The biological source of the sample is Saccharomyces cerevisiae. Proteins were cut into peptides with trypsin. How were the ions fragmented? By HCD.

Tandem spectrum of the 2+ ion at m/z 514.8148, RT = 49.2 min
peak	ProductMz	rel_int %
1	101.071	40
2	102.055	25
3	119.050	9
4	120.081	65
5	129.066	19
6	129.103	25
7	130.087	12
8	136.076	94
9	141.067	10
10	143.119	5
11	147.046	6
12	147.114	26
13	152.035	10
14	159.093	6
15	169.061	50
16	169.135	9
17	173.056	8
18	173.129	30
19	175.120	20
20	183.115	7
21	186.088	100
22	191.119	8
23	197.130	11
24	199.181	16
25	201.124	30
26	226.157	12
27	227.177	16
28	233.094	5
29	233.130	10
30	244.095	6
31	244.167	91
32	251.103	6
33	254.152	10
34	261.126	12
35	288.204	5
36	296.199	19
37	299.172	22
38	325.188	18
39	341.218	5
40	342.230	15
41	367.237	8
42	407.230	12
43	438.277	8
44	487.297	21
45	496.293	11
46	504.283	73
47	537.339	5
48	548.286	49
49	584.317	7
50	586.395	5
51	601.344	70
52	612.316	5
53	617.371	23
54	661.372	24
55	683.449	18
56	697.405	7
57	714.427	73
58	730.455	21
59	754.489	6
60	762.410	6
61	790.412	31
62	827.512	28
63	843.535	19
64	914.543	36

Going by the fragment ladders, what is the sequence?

For the precursor at m/z 514.8148 in charge state 2+, the neutral mass is 1027.615 Da.

From the C-terminus, the y series, with water plus one proton (19.018) as its origin:
y1 147.114: +128.096 = K
y2 244.167: +97.053 = P
y3 407.230: +163.063 = Y
y4 504.283: +97.053 = P
y5 617.371: +113.088 = L/I
y6 730.455: +113.084 = L/I
y7 843.535: +113.080 = L/I
Last y ion to whole peptide (MH+): 185.09 = perhaps A + N, or G + Q (order unknown)

The b-ion series, read from the N-terminus, with a start of 1.007 (one proton):
b2 186.088: +185.081 = perhaps A + N, or G + Q (order unknown)
b3 299.172: +113.084 = L/I

Sequence with mass gaps: [gap 185.081]LLLPYPK. L is written for L/I.

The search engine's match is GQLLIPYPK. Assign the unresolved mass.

GQ weighs 185.080, for the gap of 185.081.
Peptide mass: 1027.607 Da (calculated).

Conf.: confident
Ions assigned:
b2	186.088
Imm-Y	136.076
y2	244.167
y4	504.283
b2-17	169.061
Imm-Q	101.071
y1	147.114
y1-18	129.103
y5	617.371
b3	299.172
y6	730.455
internal LIPY	487.297
y7	843.535
y3	407.230
y2-18	226.157
y1-17	130.087